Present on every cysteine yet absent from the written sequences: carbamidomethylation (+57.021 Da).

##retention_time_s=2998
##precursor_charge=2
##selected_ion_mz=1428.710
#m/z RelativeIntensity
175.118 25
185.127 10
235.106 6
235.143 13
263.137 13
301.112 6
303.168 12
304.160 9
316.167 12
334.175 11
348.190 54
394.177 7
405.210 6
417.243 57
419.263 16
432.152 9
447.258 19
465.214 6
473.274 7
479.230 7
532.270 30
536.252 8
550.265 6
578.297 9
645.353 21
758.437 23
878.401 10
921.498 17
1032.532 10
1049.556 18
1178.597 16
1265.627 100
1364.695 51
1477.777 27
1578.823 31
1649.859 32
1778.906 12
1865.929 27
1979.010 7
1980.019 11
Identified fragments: y1 +R (175.118) | y2 +E (304.160) | y3 +I (417.243) | y4 +D (532.270) | y5 +L (645.353) | y6 +L (758.437) | y7 +Y (921.498) | y8 +Q (1049.556) | y9 +E (1178.597) | y10 +S (1265.627) | y11 +V (1364.695) | y12 +L (1477.777) | y13 +T (1578.823) | y14 +A (1649.859) | y15 +E (1778.906) | y16 +S (1865.929) | y17 +L (1979.010) | b2 +LA (185.127) | b3 +Y (348.190) | b4 +V (447.258) | b5 +M (578.297) | b9 (878.401) | y8-NH3 (1032.532) | a4 (419.263) | AY internal (235.106) | YV-CO internal (235.143) | YV internal (263.137) | AGGD internal (301.112) | AYV internal (334.175) | YVM internal (394.177) | QYL internal (405.210) | AYVM internal (465.214) | y17 M+1 (1980.019)
Leading candidate: LAYVMAGGDLSEATLVSEQYLLDIER
Confidence: very high, 99%
Share of listed intensity explained: 92%
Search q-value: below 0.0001
Protein's organism: Flavobacterium johnsoniae
Precursor neutral mass: 2855.405 Da

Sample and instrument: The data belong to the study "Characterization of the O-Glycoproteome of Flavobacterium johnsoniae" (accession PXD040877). Sample: Flavobacterium johnsoniae UW101. Conditions of this sample: strain: UW101; material: soluble fraction; extract: SDS-PAGE gel bands, trypsin digest. The proteins were cleaved with trypsin. The instrument used was Orbitrap Fusion Lumos.